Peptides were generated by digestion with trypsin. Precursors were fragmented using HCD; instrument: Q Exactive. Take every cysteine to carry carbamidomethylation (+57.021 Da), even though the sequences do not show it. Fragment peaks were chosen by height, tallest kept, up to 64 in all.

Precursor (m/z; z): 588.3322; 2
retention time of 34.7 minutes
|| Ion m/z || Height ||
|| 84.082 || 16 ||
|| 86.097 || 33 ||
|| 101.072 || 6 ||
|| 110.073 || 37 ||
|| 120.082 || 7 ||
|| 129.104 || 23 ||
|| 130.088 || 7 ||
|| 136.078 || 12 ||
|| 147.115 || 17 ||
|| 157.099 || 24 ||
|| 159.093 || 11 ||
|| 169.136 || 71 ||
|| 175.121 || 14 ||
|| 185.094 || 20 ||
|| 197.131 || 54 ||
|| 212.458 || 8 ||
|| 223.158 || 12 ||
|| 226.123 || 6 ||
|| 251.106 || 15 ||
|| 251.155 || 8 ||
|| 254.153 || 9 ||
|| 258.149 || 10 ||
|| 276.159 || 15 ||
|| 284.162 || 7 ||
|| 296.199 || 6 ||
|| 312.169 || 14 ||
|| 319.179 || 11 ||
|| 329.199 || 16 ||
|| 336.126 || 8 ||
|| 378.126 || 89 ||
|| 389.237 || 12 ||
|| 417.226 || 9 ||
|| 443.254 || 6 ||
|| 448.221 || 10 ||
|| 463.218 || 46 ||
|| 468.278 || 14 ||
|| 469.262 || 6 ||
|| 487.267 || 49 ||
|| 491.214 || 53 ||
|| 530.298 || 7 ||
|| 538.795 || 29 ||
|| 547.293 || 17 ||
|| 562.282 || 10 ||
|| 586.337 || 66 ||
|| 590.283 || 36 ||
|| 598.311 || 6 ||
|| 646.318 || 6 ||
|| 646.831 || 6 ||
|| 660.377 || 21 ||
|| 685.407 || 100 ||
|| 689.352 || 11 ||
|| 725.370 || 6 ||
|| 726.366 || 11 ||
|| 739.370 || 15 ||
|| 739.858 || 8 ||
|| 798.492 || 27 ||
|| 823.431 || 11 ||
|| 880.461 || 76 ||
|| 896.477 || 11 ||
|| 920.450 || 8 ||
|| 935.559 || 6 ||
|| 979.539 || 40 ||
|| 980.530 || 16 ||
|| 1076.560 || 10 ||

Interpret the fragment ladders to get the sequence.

The uncharged mass of the precursor at m/z 588.3322 (2+) is 1174.650 Da.

Take water plus a proton (19.018) as the start and read the y series from the C-terminus:
y1 175.121: +156.103 = R
y3 319.179: +144.058 = a gap consistent with G + S
y4 448.221: +129.042 = E
y5 547.293: +99.072 = V
y6 660.377: +113.084 = L/I
y7 823.431: +163.054 = Y
y8 880.461: +57.030 = G
y9 979.539: +99.078 = V
Delta (MH+ - last y): 196.12 = a gap consistent with P + V

b ladder as read from the N-terminus, with a proton (1.007) as the base:
b2 197.131: +196.124 = a gap consistent with P + V
b3 296.199: +99.068 = V

What the steps support is <gap 196.124>VGYLVE<gap 144.058>R; they leave the rest open. Any L could be I.

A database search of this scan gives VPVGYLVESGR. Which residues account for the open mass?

196.124 Da is VP, whose residues add up to 196.121.
144.058 Da is SG, whose residues add up to 144.053.
The whole peptide comes to 1174.635 Da, against 1174.650 measured.

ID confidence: very high
Peak assignments: y1 +R 175.12; y3 +SG 319.18; y4 +E 448.22; y5 +V 547.29; y6 +L 660.38; y7 +Y 823.43; y8 +G 880.46; y9 +V 979.54; y10 +P 1076.56; y10++ 538.80; b2 +VP 197.13; b3 +V 296.20; a2 169.14; internal PVG 254.15; imm L/I 86.10; imm Y 136.08